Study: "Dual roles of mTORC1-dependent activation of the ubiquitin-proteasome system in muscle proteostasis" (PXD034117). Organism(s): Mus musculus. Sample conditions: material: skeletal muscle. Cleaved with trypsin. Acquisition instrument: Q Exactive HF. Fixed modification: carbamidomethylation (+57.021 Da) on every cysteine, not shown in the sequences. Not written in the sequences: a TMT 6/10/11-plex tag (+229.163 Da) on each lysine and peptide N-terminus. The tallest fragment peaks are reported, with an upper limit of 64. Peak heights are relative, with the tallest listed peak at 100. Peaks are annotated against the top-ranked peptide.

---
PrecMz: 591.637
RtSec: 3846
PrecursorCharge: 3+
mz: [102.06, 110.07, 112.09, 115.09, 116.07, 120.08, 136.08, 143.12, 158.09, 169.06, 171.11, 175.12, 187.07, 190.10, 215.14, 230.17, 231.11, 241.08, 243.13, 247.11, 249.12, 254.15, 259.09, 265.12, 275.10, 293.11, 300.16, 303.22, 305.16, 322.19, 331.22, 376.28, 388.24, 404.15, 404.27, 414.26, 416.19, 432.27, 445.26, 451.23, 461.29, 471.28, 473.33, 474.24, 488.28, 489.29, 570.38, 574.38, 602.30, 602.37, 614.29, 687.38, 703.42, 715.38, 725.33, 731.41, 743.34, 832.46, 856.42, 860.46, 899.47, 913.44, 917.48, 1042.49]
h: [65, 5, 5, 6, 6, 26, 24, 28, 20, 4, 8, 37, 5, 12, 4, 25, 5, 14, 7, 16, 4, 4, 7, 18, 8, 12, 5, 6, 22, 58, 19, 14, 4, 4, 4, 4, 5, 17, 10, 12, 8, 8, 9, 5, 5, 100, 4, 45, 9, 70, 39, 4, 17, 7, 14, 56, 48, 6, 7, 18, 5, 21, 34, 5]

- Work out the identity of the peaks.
  imm. E = 102.06, imm. R-NH3 = 112.09, imm. F = 120.08, imm. Y = 136.08, int. GL-CO = 143.12, y1-NH3 = 158.09, int. EG-H2O = 169.06, int. GL = 171.11, y1 = 175.12, int. EG = 187.07, int. LE-CO = 215.14, intact tag = 230.17, int. EE-H2O = 241.08, int. LE = 243.13, int. EE = 259.09, int. EY-CO = 265.12, int. EY-H2O = 275.10, int. EY = 293.11, int. GLE = 300.16, a1 = 303.22, y2-NH3 = 305.16, y2 = 322.19, b1 = 331.22, a2 = 404.27, b2-H2O = 414.26, b2 = 432.27, y3 = 451.23, a3 = 461.29, b3-H2O = 471.28, b3 = 489.29, a4 = 574.38, b4 = 602.37, y4 = 614.29, a5 = 703.42, y5-H2O = 725.33, b5 = 731.41, y5 = 743.34, a6 = 832.46, y6 = 856.42, b6 = 860.46, b7-H2O = 899.47, y7 = 913.44, b7 = 917.48, y8 = 1042.49

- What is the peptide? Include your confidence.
  TTGLEEGIEYEFR
Chance of being right: 0.99

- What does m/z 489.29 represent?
  The annotation at m/z 489.29 is b3, which stands for the first 3 residues (TTG), charge 1+.

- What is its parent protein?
  Titin (Ttn, A2ASS6), residues 24191 to 24203.

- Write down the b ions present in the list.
  b1, b2, b3, b4, b5, b6 and b7.